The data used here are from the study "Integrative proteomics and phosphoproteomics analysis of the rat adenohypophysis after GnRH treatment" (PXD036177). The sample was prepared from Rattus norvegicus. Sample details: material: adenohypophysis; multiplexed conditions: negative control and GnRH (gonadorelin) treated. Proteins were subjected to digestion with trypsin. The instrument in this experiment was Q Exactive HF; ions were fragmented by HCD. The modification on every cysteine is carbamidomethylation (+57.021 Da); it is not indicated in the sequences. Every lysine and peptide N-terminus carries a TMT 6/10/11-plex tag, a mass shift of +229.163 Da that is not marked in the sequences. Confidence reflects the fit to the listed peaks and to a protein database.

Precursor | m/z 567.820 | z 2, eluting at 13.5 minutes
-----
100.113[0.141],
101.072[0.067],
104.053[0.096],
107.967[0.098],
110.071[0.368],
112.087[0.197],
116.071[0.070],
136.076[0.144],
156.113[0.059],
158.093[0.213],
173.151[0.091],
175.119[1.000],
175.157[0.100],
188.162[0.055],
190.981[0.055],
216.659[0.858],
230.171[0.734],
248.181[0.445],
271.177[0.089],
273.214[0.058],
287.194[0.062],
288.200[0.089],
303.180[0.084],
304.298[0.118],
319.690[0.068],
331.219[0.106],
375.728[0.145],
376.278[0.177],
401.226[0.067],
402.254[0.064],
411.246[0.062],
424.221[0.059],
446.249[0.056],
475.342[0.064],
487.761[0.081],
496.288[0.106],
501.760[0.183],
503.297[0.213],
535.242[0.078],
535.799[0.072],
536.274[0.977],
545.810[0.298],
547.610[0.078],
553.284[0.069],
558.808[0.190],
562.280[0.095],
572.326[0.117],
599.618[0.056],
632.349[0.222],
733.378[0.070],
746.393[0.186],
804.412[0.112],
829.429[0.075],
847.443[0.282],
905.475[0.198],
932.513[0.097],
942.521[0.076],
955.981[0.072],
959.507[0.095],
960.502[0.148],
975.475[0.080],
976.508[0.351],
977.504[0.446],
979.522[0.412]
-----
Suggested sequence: TATENTLR
Assignment confidence: 99%
Chemical formula: C44[13C]4H84N13[15N]O17
Calculated mass: 1133.6243 Da
Bonds covered: 7 of 7
Protein: Crystallin beta-gamma domain containing 3 (Crybg3, M0RDY6)
Protein's organism: Rattus norvegicus
Fragment assignments:
m/z 112.087: imm R-NH3
m/z 158.093: y1-NH3
m/z 175.119: y1
m/z 230.171: cleaved tag
m/z 271.177: y2-NH3
m/z 288.200: y2
m/z 331.219: b1
m/z 402.254: b2
m/z 503.297: b3
m/z 558.808: p-H2O 2+
m/z 632.349: b4
m/z 733.378: y6
m/z 746.393: b5
m/z 804.412: y7
m/z 829.429: b6-H2O
m/z 847.443: b6
m/z 942.521: b7-H2O
m/z 960.502: b7